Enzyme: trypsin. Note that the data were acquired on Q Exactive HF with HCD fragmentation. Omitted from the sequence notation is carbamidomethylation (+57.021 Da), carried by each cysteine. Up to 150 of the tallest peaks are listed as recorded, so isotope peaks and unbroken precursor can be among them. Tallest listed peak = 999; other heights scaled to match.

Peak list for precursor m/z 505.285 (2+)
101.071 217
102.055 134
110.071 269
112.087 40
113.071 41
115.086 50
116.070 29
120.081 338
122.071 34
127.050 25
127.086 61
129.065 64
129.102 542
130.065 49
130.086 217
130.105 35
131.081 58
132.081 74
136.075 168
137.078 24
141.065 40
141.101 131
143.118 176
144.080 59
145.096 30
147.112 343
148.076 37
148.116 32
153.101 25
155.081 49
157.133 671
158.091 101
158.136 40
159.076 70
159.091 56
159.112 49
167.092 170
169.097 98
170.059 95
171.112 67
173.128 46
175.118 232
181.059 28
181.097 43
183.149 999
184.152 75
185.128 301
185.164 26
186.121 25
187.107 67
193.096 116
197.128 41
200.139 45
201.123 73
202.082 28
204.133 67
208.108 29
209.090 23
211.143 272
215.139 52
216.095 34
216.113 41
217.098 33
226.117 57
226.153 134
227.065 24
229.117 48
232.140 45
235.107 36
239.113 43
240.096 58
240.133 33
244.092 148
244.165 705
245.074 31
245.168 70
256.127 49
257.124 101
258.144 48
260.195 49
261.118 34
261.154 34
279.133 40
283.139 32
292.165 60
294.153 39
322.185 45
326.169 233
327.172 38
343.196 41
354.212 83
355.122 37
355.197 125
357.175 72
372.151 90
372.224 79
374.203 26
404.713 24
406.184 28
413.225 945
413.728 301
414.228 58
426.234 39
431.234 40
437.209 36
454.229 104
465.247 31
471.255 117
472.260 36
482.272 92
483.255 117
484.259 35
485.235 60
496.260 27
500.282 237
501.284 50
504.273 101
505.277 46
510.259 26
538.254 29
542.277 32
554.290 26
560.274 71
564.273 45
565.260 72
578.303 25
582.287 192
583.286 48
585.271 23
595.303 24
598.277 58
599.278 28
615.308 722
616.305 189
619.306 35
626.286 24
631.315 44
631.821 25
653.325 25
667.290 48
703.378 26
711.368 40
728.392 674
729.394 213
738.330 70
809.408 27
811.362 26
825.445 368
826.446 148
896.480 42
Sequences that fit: {"IAPLDQQPK": "99%"}
Monoisotopic mass: 1008.5604 Da; Intensity explained: 65%; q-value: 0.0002; Precursor neutral mass: 1008.555 Da
Peak identities: 183.149 internal PL-CO, 413.225 y7^2, 615.308 y5, 244.165 y2, 728.392 y6, 157.133 a2, 129.102 y1-H2O, 825.445 y7, 147.112 y1, 413.728 y7^2 isotope, 185.128 b2, 211.143 internal PL, 500.282 y4, 326.169 internal PLD, 101.071 immonium Q, 130.086 y1-NH3, 729.394 y6 isotope, 582.287 internal PLDQQ, 826.446 y7 isotope, 244.092 internal DQ, 226.153 y2-H2O, 141.101 internal AP-CO, 355.197 y3-NH3, 483.255 y4-NH3, 454.229 internal PLDQ, 257.124 internal QQ, 169.097 internal AP, 482.272 y4-H2O, 372.151 internal DQQ, 354.212 y3-H2O, 372.224 y3, 184.152 internal PL-CO isotope, 201.123 internal LD-CO, 357.175 internal LDQ, 245.168 y2 isotope, 485.235 internal LDQQ, 414.228 y7^2 2nd isotope, 598.277 y5-NH3, 226.117 internal QP, 501.284 y4 isotope, 229.117 internal LD, 583.286 internal PLDQQ isotope, 896.480 y8, 158.136 a2 isotope, 711.368 y6-NH3, 327.172 internal PLD isotope, 130.105 y1-H2O isotope, 484.259 y4-NH3 isotope, 216.095 internal DQ-CO, 148.116 y1 isotope, 599.278 y5-NH3 isotope, 404.713 y7-NH3^2